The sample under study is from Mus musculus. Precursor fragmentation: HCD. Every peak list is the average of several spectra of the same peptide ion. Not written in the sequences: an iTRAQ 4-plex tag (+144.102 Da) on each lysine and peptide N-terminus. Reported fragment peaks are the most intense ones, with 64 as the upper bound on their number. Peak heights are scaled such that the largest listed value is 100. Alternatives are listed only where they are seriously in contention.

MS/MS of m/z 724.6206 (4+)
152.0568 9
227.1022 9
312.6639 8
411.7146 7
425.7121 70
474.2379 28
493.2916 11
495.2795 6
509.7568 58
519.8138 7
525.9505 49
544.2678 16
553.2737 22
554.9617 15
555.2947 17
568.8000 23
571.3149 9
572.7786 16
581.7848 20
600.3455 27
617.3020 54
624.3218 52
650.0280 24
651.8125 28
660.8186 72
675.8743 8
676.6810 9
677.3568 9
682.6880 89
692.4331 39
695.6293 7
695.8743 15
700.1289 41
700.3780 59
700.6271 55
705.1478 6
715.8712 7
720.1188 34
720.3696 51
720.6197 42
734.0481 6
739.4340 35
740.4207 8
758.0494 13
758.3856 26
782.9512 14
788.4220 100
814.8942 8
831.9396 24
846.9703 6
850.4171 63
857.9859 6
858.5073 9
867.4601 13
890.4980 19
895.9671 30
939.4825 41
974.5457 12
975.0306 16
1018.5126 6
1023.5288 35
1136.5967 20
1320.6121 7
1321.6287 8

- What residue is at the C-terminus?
  Residue: arginine (R).

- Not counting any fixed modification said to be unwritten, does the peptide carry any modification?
  Yes. To be listed: phosphorylation on S20.

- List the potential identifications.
  VNHEPEPASGASPGATIPKS[Phospho]PSQLR
Confidence: almost certain, 98%

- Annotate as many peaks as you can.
  y5 600.3455 | y8 1136.5967 | y8^2+ 568.8000 | y13^2+ 788.4220 | y13^3+ 525.9505 | y14^2+ 831.9396 | y14^3+ 554.9617 | y15^2+ 867.4601 | y16^2+ 895.9671 | y17^2+ 939.4825 | y19^2+ 1023.5288 | y19^3+ 682.6880 | y21^3+ 758.0494 | b3 495.2795 | b4 624.3218 | b4^2+ 312.6639 | b6 850.4171 | b6^2+ 425.7121 | b7^2+ 474.2379 | b8 1018.5126 | b8^2+ 509.7568 | b9^2+ 553.2737 | b10^2+ 581.7848 | b11^2+ 617.3020 | b12^2+ 660.8186 | y8-H3PO4^2+ 519.8138 | y13-H3PO4^2+ 739.4340 | y14-H3PO4^2+ 782.9512 | y17-H3PO4^2+ 890.4980 | y19-H3PO4^2+ 974.5457 | b9-H2O^2+ 544.2678 | b10-H2O^2+ 572.7786 | b12-H2O^2+ 651.8125 | b16-H2O^2+ 814.8942 | p-H3PO4^4+ 700.1289 | p-H2O^4+ 720.1188 | p-NH3^4+ 720.3696 | internal-EP 227.1022 | y14^3+ isotope 555.2947 | p-H3PO4^4+ isotope 700.3780 | p-H3PO4^4+ 2nd isotope 700.6271 | p-NH3^4+ isotope 720.6197 | y21^3+ isotope 758.3856

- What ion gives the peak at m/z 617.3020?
  The peak at m/z 617.3020 belongs to b11^2+, i.e. the first 11 residues (VNHEPEPASGA), charge 2+.